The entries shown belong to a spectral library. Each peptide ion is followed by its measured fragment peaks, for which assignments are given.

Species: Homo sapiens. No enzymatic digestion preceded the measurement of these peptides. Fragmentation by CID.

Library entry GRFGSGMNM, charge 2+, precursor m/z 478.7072
```
#1 Ion at 150.059, int. 0.13 [y1]
#2 Ion at 197.104, int. 0.06 [b2-NH3]
#3 Ion at 214.130, int. 0.08 [b2]
#4 Ion at 246.091, int. 0.06 [y2-H2O]
#5 Ion at 247.075, int. 0.11 [y2-NH3]
#6 Ion at 264.101, int. 0.38 [y2]
#7 Ion at 338.155, int. 0.05 [b7-H2O++]
#8 Ion at 346.669, int. 0.06
#9 Ion at 361.199, int. 0.04 [b3]
#10 Ion at 366.184, int. 0.07
#11 Ion at 386.663, int. 0.10
#12 Ion at 390.185, int. 0.04
#13 Ion at 395.143, int. 0.05 [y3]
#14 Ion at 395.177, int. 0.29 [b8-H2O++]
#15 Ion at 395.670, int. 0.19 [b8-NH3++]
#16 Ion at 404.182, int. 0.33 [b8++]
#17 Ion at 404.677, int. 0.13
#18 Ion at 418.220, int. 0.07 [b4]
#19 Ion at 423.190, int. 0.13
#20 Ion at 423.683, int. 0.13
#21 Ion at 431.703, int. 0.21
#22 Ion at 432.195, int. 1.00
#23 Ion at 446.193, int. 0.05
#24 Ion at 447.260, int. 0.05
#25 Ion at 452.189, int. 0.16
#26 Ion at 455.279, int. 0.10
#27 Ion at 456.197, int. 0.15
#28 Ion at 460.205, int. 0.07
#29 Ion at 460.697, int. 0.22
#30 Ion at 461.190, int. 0.99
#31 Ion at 496.252, int. 0.08
#32 Ion at 505.253, int. 0.13 [b5]
#33 Ion at 539.195, int. 0.05 [y5]
#34 Ion at 562.274, int. 0.10 [b6]
#35 Ion at 563.258, int. 0.04
#36 Ion at 693.315, int. 0.98 [b7]
#37 Ion at 743.287, int. 0.20 [y7]
#38 Ion at 790.333, int. 0.11 [b8-NH3]
#39 Ion at 807.358, int. 0.75 [b8]
#40 Ion at 808.350, int. 0.44
```
Confidence in the match: 99%